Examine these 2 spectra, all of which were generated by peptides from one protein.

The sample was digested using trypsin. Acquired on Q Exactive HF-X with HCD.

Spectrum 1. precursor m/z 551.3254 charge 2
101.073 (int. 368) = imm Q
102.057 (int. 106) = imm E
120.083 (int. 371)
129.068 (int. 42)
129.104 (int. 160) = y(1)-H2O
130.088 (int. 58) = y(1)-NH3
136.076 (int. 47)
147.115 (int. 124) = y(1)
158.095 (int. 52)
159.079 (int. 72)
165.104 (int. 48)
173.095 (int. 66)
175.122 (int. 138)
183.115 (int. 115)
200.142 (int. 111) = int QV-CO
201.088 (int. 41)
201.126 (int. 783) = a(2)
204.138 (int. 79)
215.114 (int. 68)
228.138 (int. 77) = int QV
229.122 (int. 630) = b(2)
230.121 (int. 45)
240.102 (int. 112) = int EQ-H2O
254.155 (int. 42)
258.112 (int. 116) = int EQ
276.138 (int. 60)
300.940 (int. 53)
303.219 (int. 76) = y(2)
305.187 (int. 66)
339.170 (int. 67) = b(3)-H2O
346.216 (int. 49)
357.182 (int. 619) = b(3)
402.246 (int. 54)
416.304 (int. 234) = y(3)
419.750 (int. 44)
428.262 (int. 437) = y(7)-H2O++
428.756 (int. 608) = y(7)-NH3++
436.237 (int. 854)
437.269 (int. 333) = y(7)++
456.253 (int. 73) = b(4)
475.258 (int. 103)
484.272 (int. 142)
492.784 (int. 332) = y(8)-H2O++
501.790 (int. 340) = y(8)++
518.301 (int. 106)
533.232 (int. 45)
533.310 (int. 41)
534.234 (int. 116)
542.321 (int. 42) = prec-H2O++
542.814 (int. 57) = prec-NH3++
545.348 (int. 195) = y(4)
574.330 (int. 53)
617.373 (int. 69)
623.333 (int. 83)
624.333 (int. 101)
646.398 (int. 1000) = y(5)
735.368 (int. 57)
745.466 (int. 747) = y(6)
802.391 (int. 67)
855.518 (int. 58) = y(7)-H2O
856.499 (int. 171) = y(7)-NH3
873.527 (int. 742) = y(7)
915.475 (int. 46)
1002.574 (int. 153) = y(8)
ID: VEQVTELRK
Estimated probability: 99%
Lower-ranked matches: none

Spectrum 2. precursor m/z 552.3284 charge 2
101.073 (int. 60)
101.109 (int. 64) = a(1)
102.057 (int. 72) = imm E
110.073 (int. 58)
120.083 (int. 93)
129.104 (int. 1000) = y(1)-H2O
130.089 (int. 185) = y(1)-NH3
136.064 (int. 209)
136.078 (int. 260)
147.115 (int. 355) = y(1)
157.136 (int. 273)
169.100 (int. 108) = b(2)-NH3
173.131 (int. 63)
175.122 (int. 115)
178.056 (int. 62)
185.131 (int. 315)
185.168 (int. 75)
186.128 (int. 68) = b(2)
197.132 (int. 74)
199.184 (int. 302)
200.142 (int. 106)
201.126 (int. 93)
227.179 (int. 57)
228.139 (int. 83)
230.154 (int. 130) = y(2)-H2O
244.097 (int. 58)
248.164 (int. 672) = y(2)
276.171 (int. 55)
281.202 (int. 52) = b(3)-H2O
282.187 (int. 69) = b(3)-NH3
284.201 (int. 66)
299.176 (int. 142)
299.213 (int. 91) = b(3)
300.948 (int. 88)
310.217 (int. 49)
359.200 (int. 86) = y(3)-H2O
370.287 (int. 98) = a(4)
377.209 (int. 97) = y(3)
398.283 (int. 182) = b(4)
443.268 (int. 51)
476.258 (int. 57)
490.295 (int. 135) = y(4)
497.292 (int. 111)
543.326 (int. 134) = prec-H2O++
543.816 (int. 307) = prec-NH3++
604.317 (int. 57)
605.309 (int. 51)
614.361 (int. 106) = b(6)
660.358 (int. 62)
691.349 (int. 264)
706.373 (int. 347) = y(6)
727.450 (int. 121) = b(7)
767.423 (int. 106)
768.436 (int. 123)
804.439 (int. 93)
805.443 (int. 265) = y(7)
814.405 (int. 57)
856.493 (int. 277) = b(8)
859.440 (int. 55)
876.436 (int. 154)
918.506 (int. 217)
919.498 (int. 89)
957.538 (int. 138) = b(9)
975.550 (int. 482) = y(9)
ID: KGLVSEIQ(deam)TK
Estimated probability: 99%
Lower-ranked matches: none

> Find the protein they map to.
Large ribosomal subunit protein uL10 (rplJ, A0A1D2L463, Brochothrix thermosphacta).

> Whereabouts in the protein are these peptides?
KGLVSEIQTK (11-20), VEQVTELRK (37-45).

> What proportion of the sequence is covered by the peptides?
11% coverage, from 19 of 168 residues.